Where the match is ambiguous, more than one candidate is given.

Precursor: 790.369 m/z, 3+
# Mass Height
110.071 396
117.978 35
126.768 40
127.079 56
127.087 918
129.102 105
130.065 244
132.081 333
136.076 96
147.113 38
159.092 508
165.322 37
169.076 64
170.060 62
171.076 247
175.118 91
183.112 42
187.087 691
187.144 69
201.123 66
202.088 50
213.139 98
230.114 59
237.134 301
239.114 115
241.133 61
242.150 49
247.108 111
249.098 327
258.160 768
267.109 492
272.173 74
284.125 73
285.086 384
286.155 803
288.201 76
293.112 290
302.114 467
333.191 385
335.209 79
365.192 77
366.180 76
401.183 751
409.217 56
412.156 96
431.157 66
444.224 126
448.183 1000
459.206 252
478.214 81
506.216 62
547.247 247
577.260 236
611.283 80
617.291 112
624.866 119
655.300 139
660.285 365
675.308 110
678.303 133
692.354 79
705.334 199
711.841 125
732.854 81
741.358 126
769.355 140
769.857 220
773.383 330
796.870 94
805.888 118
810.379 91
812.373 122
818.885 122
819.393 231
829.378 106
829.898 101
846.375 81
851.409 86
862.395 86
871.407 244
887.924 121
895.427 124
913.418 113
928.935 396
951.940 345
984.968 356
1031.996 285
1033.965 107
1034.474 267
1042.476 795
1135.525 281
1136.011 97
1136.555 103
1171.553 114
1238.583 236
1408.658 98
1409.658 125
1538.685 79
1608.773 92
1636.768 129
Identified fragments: [(448.183, "y3"), (547.247, "y4"), (675.308, "y5"), (812.373, "y6"), (913.418, "y7"), (1042.476, "y8"), (1238.583, "y10"), (741.358, "y12²⁺"), (805.888, "y13²⁺"), (871.407, "y14²⁺"), (984.968, "y16²⁺"), (1135.525, "y18²⁺"), (286.155, "b2"), (401.183, "b3"), (293.112, "y2-H2O"), (732.854, "y12-NH3²⁺"), (796.870, "y13-H2O²⁺"), (862.395, "y14-H2O²⁺"), (1033.965, "y17-NH3²⁺"), (611.283, "b5-NH3"), (258.160, "a2"), (365.192, "internal HQV"), (366.180, "internal VHE"), (110.071, "H immonium"), (136.076, "Y immonium"), (159.092, "W immonium")]
Sequences that fit:
  VWDLNMESRPVETHQVHEY [99%]
Modified residues: none | Molecular formula: C104H153N29O33S | Theoretical neutral mass: 2368.0906 Da | Share of listed intensity explained: 39% | Cleavages seen: 13 of 18 | Protein's organism: Homo sapiens | Observed mass: 2368.085 Da

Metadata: The material is from Homo sapiens. Fragmentation used: HCD.